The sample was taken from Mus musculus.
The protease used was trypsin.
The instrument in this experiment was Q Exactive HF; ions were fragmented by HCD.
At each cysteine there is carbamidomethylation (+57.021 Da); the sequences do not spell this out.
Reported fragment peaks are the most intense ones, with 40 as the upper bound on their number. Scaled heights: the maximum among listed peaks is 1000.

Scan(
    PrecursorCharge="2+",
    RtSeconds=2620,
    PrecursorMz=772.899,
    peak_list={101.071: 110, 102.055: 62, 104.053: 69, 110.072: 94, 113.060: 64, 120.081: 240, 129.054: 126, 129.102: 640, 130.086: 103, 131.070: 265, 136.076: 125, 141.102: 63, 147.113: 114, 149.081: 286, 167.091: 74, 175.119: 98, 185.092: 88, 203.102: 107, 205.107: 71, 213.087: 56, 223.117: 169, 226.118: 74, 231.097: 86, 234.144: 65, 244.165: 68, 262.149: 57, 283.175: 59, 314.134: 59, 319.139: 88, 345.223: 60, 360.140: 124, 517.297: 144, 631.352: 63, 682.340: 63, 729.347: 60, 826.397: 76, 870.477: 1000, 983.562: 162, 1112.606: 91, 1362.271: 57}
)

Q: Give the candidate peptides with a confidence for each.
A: TTTEELPAAAQAVSR 0.99

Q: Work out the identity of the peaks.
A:
* 870.477 = y9+
* 983.562 = y10+
* 360.140 = int(TEE)
* 101.071 = imm Q
* 203.102 = b2+
* 175.119 = y1+
* 1112.606 = y11+
* 185.092 = b2-H2O+
* 631.352 = y6+
* 102.055 = imm E
* 262.149 = y2+

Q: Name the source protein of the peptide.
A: Centrosomal protein 20 (Cep20, Q9CZS3), residues 160 to 174.

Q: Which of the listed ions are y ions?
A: y1, y2, y6, y9, y10 and y11.

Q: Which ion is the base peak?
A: At m/z 870.477: y9+, corresponding to the last 9 residues (PAAAQAVSR), charge 1+.